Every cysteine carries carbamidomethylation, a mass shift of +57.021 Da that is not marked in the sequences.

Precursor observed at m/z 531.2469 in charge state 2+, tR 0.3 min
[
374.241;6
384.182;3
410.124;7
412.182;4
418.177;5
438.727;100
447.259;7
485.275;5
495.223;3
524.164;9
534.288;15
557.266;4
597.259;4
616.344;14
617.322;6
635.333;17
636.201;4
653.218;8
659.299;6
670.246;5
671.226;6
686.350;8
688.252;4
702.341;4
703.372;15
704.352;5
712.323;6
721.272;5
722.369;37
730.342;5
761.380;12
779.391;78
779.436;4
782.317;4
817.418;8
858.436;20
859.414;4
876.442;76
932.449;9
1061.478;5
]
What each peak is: 374.241 = y(3) | 616.344 = y(5) | 703.372 = y(6) | 817.418 = y(7) | 932.449 = y(8) | 688.252 = b(6) | 485.275 = y(4)-17 | 686.350 = y(6)-17 | 670.246 = b(6)-18 | 671.226 = b(6)-17
Putative IDs:
1. EDNSNQINK [0.45]
2. EDNSNQLNK [0.45]
I/L variants: identical fragment masses.

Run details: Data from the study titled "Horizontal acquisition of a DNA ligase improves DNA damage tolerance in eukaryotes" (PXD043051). Organism(s): Adineta vaga. Sample conditions: material: whole animal soluble protein extract. Peptides were generated by digestion with trypsin. Run on timsTOF Pro.